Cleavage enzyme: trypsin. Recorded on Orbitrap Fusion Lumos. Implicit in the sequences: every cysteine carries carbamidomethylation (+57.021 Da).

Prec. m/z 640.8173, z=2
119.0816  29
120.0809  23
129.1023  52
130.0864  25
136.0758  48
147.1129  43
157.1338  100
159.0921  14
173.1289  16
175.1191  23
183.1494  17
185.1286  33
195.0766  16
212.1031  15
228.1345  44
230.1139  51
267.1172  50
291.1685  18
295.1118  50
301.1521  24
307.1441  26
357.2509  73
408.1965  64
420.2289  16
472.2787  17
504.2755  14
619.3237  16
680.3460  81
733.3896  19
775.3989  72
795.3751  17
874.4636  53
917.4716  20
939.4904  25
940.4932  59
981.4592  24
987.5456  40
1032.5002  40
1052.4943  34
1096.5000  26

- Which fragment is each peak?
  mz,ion
157.1338,a2
357.2509,y3
129.1023,y1-18
147.1129,y1
1032.5002,y9-64
185.1286,b2
1096.5000,y9
130.0864,y1-17
120.0809,F immonium
917.4716,y8-64
733.3896,y6
472.2787,y4

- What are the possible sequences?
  {"ALDTM(+15.99)NFDPIK": "99%"}

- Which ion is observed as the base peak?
  At m/z 157.1338: a2, corresponding to the first 2 residues (AL), charge 1+, minus CO.

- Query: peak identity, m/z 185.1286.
  What appears at m/z 185.1286 is b2, namely the first 2 residues (AL), charge 1+.